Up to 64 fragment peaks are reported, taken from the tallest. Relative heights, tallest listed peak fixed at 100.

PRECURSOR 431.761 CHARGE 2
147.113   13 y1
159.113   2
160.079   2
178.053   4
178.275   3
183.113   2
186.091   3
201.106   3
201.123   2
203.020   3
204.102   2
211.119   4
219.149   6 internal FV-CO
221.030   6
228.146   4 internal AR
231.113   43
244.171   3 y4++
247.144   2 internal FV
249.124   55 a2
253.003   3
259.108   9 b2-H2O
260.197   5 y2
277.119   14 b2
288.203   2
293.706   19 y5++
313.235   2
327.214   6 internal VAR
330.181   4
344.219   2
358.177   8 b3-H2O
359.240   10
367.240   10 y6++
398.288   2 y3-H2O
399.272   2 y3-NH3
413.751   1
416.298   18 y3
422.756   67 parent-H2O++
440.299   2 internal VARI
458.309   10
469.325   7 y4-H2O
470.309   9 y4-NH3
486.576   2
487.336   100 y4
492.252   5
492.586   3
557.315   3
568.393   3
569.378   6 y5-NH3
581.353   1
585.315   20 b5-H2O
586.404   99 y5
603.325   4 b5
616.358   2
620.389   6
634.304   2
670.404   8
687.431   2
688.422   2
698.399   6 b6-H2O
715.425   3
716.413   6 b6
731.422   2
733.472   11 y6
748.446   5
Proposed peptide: EFVARIK
Probability correct: 0.99
Formula: C40H67N11O10 | Calculated mass: 861.5072 Da | Cleavages seen: 6 of 6 | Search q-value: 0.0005 | Protein match: DNA-dependent protein kinase catalytic subunit (PRKDC, P78527) | Measured neutral mass: 861.507 Da | Residues whose order the peaks leave open: none

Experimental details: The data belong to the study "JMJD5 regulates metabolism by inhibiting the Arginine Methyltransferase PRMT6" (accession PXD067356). The study covers Homo sapiens and Mus musculus. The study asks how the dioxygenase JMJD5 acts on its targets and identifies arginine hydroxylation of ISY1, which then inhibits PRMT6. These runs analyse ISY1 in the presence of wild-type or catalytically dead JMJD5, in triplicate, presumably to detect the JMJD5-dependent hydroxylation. PAC digest on HILIC beads (KingFisher) with trypsin; nanoLC on 25 cm Aurora C18 column, 70 min gradient; Orbitrap Fusion Lumos, DIA mode (45 windows). Sample conditions: genotype: JMJD5 wild type. Proteins were subjected to digestion with trypsin. Run on Orbitrap Fusion Lumos, fragmented with HCD.